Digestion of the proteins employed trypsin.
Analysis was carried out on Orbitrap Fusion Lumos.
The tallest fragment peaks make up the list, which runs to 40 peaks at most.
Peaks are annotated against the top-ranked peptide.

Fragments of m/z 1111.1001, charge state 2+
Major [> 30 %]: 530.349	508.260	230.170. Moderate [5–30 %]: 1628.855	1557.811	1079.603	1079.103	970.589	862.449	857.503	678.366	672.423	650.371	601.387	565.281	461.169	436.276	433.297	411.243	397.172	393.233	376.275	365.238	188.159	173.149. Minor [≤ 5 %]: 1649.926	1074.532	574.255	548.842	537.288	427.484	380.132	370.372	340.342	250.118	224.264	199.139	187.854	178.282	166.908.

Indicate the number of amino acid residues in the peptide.
The peptide has 17 residues.

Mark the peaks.
mz,ion
230.170,tag ion
365.238,a1
376.275,y1
393.233,b1
433.297,y2
461.169,int PSM[+15.9949]E
508.260,b2
530.349,y3
537.288,a3
565.281,b3
574.255,int PSM[+15.9949]EI
601.387,y4
650.371,a4
672.423,y5
678.366,b4
857.503,y7
862.449,b6
970.589,y8
1074.532,b8-CH4SO
1079.103,parent-CH4SO++
1079.603,parent-CH4SO++ 13C

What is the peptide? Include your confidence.
[+229.1629]-YN[+0.9840]GLPSM[+15.9949]EILGQAAPGK[+229.1629], probability 98%

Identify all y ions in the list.
y1, y2, y3, y4, y5, y7 and y8.

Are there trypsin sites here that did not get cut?
Zero.

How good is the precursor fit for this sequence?
We calculate m/z 1111.1006, so the error is -0.4 ppm.

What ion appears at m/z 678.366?
The ion b4 gives the peak at m/z 678.366; it corresponds to the first 4 residues (YNGL), charge 1+.